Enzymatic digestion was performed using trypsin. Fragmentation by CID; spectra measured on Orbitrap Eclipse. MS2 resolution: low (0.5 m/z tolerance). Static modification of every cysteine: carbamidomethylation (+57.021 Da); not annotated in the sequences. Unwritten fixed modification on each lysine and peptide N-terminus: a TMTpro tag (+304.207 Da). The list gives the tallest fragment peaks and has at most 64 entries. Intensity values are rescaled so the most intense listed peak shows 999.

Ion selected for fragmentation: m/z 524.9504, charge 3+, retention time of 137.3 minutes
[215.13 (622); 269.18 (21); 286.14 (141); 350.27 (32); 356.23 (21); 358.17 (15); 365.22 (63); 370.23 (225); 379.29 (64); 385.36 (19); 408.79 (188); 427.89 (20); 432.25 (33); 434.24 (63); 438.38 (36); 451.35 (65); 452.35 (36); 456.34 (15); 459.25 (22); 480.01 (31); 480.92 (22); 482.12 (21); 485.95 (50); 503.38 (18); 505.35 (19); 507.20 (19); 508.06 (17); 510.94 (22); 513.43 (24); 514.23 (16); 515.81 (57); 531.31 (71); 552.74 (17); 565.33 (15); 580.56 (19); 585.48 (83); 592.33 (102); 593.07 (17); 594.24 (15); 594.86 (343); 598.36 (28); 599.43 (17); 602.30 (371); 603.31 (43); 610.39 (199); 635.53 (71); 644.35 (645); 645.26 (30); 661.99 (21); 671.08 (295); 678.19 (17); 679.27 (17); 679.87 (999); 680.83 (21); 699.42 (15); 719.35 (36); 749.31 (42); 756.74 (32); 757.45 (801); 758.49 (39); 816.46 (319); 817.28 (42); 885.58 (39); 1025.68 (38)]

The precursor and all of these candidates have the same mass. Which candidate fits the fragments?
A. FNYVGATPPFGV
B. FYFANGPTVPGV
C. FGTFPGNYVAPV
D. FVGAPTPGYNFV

Selected: C, FGTFPGNYVAPV.

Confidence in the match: very high, 99%
Marked peaks:
679.87: b10^2
757.45: b4
644.35: b9^2
215.13: y2
594.86: b8^2
816.46: y8
671.08: b10-H2O^2
610.39: b3
408.79: y8^2
286.14: y3
592.33: b3-H2O
817.28: y8 M+1
758.49: b4 M+1
1025.68: b7
719.35: y7
513.43: b7^2